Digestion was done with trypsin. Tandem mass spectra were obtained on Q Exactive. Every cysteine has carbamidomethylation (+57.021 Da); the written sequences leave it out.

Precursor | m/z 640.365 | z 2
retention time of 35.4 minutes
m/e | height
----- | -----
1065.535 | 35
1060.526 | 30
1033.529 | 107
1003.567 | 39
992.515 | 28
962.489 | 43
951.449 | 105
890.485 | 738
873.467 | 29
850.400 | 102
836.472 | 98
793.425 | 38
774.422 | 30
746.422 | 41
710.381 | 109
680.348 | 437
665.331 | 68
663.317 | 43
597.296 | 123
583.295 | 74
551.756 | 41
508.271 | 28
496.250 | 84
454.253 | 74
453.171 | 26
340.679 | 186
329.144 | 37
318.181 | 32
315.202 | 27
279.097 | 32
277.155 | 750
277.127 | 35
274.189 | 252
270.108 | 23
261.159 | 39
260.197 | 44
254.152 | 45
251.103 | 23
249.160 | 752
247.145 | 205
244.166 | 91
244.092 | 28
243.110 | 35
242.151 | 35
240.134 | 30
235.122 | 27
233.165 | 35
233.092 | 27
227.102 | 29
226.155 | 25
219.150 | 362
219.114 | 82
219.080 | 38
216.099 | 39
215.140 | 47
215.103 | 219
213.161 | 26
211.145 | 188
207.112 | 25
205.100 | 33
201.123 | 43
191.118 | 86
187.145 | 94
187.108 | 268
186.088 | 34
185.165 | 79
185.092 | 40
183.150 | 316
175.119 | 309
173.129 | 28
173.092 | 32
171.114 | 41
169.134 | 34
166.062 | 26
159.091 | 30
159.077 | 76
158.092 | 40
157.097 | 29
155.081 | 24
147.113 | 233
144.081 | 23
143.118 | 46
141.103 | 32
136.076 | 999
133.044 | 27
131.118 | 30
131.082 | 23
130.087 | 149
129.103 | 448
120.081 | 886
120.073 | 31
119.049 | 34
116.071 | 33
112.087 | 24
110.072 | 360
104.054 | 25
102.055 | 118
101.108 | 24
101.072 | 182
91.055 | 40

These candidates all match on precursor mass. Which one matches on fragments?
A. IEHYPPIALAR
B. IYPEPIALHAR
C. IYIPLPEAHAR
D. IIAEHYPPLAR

Best fit: C
b and y ions with a match: 1 for A, 3 for B, 9 for C and 1 for D.

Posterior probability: 99%
Interpreted peaks:
- imm(Y), 136.076
- a2, 249.160
- b2, 277.155
- y8, 890.485
- y6, 680.348
- imm(H), 110.072
- IP-CO internal, 183.150
- y1, 175.119
- IP internal, 211.145
- y6(2+), 340.679
- imm(E), 102.055
- y5, 583.295
- y4, 454.253
- y6-NH3, 663.317
- y1-NH3, 158.092
- y9, 1003.567
- y7, 793.425
- PE internal, 227.102
- y8-NH3, 873.467
- imm(R-NH3), 112.087